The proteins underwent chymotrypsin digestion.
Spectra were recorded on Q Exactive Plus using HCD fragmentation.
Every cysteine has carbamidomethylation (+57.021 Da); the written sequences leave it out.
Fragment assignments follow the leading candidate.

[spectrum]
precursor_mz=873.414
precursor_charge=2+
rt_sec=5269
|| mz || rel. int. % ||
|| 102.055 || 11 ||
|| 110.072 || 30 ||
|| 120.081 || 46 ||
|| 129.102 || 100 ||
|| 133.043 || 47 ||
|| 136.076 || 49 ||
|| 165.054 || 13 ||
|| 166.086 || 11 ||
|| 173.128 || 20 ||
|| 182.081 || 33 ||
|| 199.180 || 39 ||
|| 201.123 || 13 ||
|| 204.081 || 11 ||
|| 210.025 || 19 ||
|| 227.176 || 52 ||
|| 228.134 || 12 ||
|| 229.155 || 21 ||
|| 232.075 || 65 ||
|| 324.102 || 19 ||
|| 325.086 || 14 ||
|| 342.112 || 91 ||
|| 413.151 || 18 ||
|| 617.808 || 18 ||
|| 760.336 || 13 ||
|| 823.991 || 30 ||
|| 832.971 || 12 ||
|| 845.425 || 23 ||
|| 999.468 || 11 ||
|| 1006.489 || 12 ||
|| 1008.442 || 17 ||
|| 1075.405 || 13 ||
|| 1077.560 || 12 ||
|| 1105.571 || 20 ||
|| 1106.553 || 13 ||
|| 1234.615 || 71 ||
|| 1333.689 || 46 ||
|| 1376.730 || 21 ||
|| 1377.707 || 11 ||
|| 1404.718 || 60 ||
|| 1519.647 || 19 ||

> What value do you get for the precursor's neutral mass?
Applying (m/z − 1.00728) × 2 yields 1744.813 Da.

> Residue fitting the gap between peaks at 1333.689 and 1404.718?
The interval measures 71.029 and matches alanine (A), residue mass 71.037.

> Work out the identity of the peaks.
| m/z | ion |
|---|---|
| 182.08 | y1 +Y |
| 342.11 | y2 +C |
| 413.15 | y3 +A |
| 1519.65 | y12 |
| 760.34 | y12++ |
| 227.18 | b2 +IL |
| 1006.49 | b8 |
| 1105.57 | b9 +V |
| 1234.62 | b10 +E |
| 617.81 | b10++ |
| 1333.69 | b11 +V |
| 1404.72 | b12 +A |
| 324.10 | y2-H2O |
| 199.18 | a2 |
| 1376.73 | a12 |
| 204.08 | internal AC-CO |
| 232.08 | internal AC |
| 102.06 | imm E |
| 133.04 | imm C(cam) |
| 136.08 | imm Y |

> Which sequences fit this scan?
* ILMYEERAVEVACY | 99%

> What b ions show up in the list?
b2, b8, b9, b10, b11 and b12.